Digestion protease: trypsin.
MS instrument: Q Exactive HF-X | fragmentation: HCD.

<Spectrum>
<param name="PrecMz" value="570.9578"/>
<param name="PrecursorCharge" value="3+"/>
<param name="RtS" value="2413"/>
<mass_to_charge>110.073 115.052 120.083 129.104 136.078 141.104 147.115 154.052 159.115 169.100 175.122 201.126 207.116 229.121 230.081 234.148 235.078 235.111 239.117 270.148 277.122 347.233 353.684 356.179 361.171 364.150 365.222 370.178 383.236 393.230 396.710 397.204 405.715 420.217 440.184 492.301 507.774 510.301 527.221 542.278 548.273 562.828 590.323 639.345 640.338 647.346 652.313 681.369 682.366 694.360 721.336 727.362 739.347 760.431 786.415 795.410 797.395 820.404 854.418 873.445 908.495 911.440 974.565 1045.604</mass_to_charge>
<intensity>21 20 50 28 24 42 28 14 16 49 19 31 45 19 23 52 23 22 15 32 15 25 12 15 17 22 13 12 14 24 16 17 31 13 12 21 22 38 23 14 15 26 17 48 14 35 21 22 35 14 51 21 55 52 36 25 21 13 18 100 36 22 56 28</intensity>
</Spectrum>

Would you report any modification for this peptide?
Negative.

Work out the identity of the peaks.
147.115: y1; 234.148: y2; 347.233: y3; 510.301: y4; 639.345: y5; 786.415: y6; 873.445: y7; 229.121: b2; 652.313: b6; 739.347: b7; 370.178: b7++; 129.104: y1-H2O; 797.395: y14-H2O++; 721.336: b7-H2O; 361.171: b7-H2O++; 820.404: b8-H2O; 201.126: a2; 440.184: int(FEY); 527.221: int(SFEY); 110.073: H immonium; 120.083: F immonium; 136.078: Y immonium

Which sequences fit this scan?
VETHGQSVSFEYISK
Estimated confidence: high

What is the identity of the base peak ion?
The ion y7 accounts for m/z 873.445: the last 7 residues (SFEYISK), charge 1+.

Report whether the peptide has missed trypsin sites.
Zero missed sites.

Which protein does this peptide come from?
ABC transporter (CNY62_05450, A0A1D2KLY8, Brochothrix thermosphacta), residues 226 to 240; it is shared, with other genes numbering 1.